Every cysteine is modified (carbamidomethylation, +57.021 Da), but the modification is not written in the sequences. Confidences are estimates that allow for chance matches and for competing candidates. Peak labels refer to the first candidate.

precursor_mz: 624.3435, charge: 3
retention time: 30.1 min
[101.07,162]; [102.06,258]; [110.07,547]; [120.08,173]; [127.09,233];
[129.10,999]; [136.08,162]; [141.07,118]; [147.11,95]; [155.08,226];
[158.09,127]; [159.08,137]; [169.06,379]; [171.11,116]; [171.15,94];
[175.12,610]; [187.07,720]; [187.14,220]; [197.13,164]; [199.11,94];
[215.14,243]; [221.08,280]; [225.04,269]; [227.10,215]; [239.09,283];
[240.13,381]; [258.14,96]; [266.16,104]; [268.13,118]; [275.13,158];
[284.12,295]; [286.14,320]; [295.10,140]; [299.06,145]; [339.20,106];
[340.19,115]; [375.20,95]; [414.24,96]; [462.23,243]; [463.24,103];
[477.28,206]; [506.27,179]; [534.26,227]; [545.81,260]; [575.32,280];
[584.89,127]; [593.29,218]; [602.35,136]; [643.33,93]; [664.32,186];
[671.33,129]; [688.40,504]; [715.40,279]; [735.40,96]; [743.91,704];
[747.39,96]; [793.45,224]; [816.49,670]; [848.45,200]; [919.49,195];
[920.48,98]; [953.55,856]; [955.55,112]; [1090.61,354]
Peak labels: 175.12 (y1+) | 375.20 (y3+) | 462.23 (y4+) | 575.32 (y5+) | 688.40 (y6+) | 816.49 (y7+) | 953.55 (y8+) | 477.28 (y8++) | 1090.61 (y9+) | 545.81 (y9++) | 602.35 (y10++) | 715.40 (y12++) | 743.91 (y13++) | 793.45 (y14++) | 187.07 (b2+) | 286.14 (b3+) | 158.09 (y1-NH3+) | 735.40 (y13-NH3++) | 169.06 (b2-H2O+) | 268.13 (b3-H2O+) | 102.06 (a1+) | 159.08 (a2+) | 258.14 (a3+) | 127.09 (int GP-CO) | 155.08 (int GP) | 199.11 (int PE-CO) | 227.10 (int PE) | 266.16 (int HK) | 275.13 (int HH) | 284.12 (int GPE) | 340.19 (int PEL) | 110.07 (imm H)
Assignment: EGVVGPELHHKLLSAER
Match probability: 99%
Mods: none
Share of listed intensity explained: 61%
Backbone bonds with an ion: 13 of 16
Protein: Plectin (PLEC, Q15149)
Observed mass: 1870.009 Da
Order not fixed by the main ion series: E1-G2, P6-E7, A15-E16

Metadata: The specimen is from Homo sapiens. Experimental condition: material: primary fibroblasts; treatment: untreated control; extract: nuclear protein fraction; method: LC-MS/MS Q Exactive, data-dependent, label-free. Proteins were digested with trypsin. For these spectra the fragmentation method was HCD.